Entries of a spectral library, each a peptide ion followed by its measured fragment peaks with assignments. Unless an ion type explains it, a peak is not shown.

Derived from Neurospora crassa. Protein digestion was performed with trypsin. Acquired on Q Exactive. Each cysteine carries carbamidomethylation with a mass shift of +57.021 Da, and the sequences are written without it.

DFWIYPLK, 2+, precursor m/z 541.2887
120.081  69 <immonium F>
129.103  20 <y1-H2O>
130.087  12 <y1-NH3>
136.076  15 <immonium Y>
147.113  31 <y1>
159.092  100 <immonium W>
183.150  22 <int PL-CO>
211.145  16 <int PL>
233.129  7 <int YP-CO>
235.108  92 <a2>
249.160  5 <int IY-CO>
260.197  16 <y2>
261.124  12 <int YP>
263.105  5 <b2>
272.176  20 <int WI-CO>
277.155  5 <int IY>
300.172  10 <int WI>
357.251  79 <y3>
374.208  7 <int IYP>
502.301  5 <y4-H2O>
520.314  29 <y4>
633.398  9 <y5>
819.481  7 <y6>
Assignment confidence: very high, 99%

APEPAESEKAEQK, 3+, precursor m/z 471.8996
102.056  19 <immonium E>
129.103  100 <y1-H2O>
130.087  35 <y1-NH3>
141.103  74 <a2>
147.113  45 <y1>
169.098  62 <b2>
257.161  11 <y2-H2O>
258.145  20 <y2-NH3>
298.140  28 <b3>
475.251  24 <y4>
510.253  16 <y9²⁺>
558.780  68 <y10²⁺>
603.349  16 <y5>
819.422  24 <y7>
948.465  26 <y8>
1019.498  14 <y9>
Assignment confidence: very high, 99%

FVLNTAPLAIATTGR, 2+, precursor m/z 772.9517
120.081  45 <immonium F>
175.120  9 <y1>
183.150  8 <int PL-CO>
198.088  6 <int NT-H2O>
211.145  9 <int PL>
216.098  9 <int NT>
219.150  53 <a2>
228.135  8 <int LN>
247.145  33 <b2>
282.182  10 <int APL>
311.172  16 <int LNT-H2O>
329.184  9 <int LNT>
434.234  4 <y4>
505.276  14 <y5>
618.360  8 <y6>
689.396  12 <y7>
882.504  4 <y9-NH3>
899.533  100 <y9>
970.569  28 <y10>
1071.620  16 <y11>
1168.631  5 <y12-NH3>
1185.660  16 <y12>
1298.752  9 <y13>
Assignment confidence: high, 90%

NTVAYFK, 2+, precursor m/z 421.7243
120.081  83 <immonium F>
129.103  82 <y1-H2O>
130.087  41 <y1-NH3>
136.076  100 <immonium Y>
147.113  77 <y1>
188.104  34 <a2>
198.088  18 <b2-H2O>
207.113  22 <int AY-CO>
216.099  20 <b2>
235.108  24 <int AY>
276.171  12 <y2-H2O>
294.182  87 <y2>
334.177  16 <int VAY>
457.246  37 <y3>
528.284  72 <y4>
627.351  25 <y5>
Assignment confidence: very high, 99%